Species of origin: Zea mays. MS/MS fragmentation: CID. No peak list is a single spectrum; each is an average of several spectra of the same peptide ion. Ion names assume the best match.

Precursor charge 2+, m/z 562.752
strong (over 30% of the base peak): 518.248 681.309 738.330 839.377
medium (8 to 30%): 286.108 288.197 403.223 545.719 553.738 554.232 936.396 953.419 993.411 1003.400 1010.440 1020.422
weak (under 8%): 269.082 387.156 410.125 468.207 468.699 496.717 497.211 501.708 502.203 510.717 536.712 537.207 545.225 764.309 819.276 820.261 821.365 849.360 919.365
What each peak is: 288.197 y2+ +IR | 403.223 y3+ +D | 518.248 y4+ +D | 681.309 y5+ +Y | 738.330 y6+ +G | 839.377 y7+ +T | 953.419 y8+ +N | 1010.440 y9+ +G | 286.108 b3+ +NGN | 387.156 b4+ +T | 821.365 y7-H2O+ | 936.396 y8-NH3+ | 468.207 y8-H2O++ | 468.699 y8-NH3++ | 993.411 y9-NH3+ | 496.717 y9-H2O++ | 497.211 y9-NH3++ | 269.082 b3-NH3+ | 819.276 b8-H2O+ | 820.261 b8-NH3+ | 553.738 p-H2O++ | 554.232 p-NH3++
Candidates, best first: {"NGNTGYDDIR": "99%"}
Modifications: none; Molecular formula: C45H69N15O19; Share of listed intensity explained: 81%; Cleavages seen: 8 of 9; From protein: Transketolase, chloroplastic (Q7SIC9); Taxon: Zea mays